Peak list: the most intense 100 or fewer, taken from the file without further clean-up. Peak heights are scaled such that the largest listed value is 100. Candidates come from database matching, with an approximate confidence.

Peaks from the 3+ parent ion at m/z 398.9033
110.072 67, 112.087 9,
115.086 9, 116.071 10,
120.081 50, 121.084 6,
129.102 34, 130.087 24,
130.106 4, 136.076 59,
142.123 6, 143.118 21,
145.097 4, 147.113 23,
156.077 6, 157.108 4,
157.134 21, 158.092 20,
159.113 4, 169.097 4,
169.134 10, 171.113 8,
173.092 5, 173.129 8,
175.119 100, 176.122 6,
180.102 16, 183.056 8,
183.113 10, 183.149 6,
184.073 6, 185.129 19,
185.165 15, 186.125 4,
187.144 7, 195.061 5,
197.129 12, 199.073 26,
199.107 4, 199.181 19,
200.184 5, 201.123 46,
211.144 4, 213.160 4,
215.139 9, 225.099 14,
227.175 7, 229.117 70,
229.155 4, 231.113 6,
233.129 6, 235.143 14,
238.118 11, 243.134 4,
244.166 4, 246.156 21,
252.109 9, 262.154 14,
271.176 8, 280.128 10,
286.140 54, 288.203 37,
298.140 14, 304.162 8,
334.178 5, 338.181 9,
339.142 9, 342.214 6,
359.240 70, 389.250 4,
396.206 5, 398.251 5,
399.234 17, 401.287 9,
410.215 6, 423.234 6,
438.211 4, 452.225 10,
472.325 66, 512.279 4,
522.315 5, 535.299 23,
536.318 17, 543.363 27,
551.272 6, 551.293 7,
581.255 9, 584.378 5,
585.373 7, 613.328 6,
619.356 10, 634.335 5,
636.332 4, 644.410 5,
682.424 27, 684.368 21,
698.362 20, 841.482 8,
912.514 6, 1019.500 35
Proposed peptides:
* LSHNVTALLAR: 99%
Chemical formula: C52H91N17O15 | Calculated monoisotopic mass: 1193.6881 Da | Precursor error: +0.0 ppm | Bond coverage: 9 of 10
Peak assignments:
m/z 110.072: imm(H)
m/z 112.087: imm(R-NH3)
m/z 157.108: y1-H2O
m/z 158.092: y1-NH3
m/z 173.129: a2
m/z 175.119: y1
m/z 176.122: y1 13C
m/z 183.113: b2-H2O
m/z 201.123: b2
m/z 246.156: y2
m/z 338.181: b3
m/z 339.142: internal SHN
m/z 342.214: y3-NH3
m/z 359.240: y3
m/z 438.211: internal SHNV
m/z 452.225: b4
m/z 472.325: y4
m/z 543.363: y5
m/z 551.293: b5
m/z 634.335: b6-H2O
m/z 644.410: y6

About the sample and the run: Species listed for the study: Spodoptera frugiperda and Trichoplusia ni. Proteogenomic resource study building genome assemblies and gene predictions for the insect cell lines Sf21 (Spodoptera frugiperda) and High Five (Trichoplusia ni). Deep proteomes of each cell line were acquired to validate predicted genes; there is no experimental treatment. Recorded for this sample: strain: Sf21; material: cells; extract: tryptic peptides, high pH reversed-phase prefractionated; method: MaxQuant Andromeda peak list, HCD FTMS. The digest was prepared with trypsin. Fragment peaks have been charge-reduced to 1+ wherever their charge could be determined.